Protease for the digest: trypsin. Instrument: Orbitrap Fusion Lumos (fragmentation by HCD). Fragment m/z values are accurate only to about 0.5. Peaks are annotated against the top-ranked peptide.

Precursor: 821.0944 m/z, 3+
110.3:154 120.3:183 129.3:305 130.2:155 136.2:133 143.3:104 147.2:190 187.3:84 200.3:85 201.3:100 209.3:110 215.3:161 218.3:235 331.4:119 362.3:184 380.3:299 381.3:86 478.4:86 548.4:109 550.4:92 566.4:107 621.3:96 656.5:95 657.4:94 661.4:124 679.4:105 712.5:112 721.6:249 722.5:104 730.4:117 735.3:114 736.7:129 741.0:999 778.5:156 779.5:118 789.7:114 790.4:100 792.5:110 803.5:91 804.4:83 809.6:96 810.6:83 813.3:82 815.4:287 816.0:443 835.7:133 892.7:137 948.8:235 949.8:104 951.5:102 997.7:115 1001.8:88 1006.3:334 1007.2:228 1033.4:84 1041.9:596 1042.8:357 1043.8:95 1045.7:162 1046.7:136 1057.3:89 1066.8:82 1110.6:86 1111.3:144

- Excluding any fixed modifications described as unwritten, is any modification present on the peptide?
  Nope.

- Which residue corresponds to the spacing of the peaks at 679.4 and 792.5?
  The spacing of 113.1 matches leucine or isoleucine (L/I), whose residue mass is 113.1.

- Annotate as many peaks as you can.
  y_1 +K: 147.2
y_2 +A: 218.3
y_3 +L: 331.4
y_4 +F: 478.4
y_6 +YA: 712.5
y_12++: 721.6
y_14++ +LD: 835.7
y_17++ +DLL: 1006.3
y_18++ +A: 1041.9
y_19++ +H: 1110.6
b_3 +ELH: 380.3
b_5 +AD: 566.4
b_6 +L: 679.4
b_7 +L: 792.5
y_1-H2O: 129.3
y_2-H2O: 200.3
y_2-NH3: 201.3
b_3-H2O: 362.3
b_5-H2O: 548.4
b_6-H2O: 661.4
b_18-H2O++: 1057.3
a_2: 215.3
precursor-H2O+++: 815.4
Imm-H: 110.3
Imm-F: 120.3
Imm-Y: 136.2
b_3 M+1: 381.3

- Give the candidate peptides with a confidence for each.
  ELHADLLLDSNRKDEYAFLAK (prob. 0.99)

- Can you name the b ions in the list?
  b3, b5, b6 and b7.

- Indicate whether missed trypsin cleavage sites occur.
  2 in total, after R12 and K13.